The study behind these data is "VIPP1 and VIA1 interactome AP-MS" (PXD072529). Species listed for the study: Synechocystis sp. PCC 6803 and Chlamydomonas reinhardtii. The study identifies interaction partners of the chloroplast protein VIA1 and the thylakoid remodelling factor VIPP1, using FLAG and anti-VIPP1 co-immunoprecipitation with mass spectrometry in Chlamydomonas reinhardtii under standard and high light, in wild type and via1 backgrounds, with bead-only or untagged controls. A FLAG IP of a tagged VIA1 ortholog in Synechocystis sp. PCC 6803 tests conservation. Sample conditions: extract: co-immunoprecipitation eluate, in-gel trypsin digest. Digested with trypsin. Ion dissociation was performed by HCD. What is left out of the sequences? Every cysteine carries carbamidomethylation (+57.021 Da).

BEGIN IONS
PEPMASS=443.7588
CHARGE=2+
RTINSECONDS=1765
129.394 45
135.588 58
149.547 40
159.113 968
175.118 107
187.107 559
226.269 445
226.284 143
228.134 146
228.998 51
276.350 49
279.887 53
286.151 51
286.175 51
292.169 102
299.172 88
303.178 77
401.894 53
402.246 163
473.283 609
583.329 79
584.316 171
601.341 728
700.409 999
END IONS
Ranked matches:
* SVVQAVQR 0.99
PTMs: none; Mass error: -0.2 ppm; From protein: Acetohydroxy-acid reductoisomerase (CHLRE_10g434750v5, A8IAT4); Taxon: Chlamydomonas reinhardtii; Measured neutral mass: 885.503 Da
Marked peaks:
  159.113 a2
  175.118 y1
  187.107 b2
  228.134 int VQ
  286.151 y2-NH3
  286.175 b3
  299.172 int VQA
  303.178 y2
  402.246 y3
  473.283 y4
  584.316 y5-NH3
  601.341 y5
  700.409 y6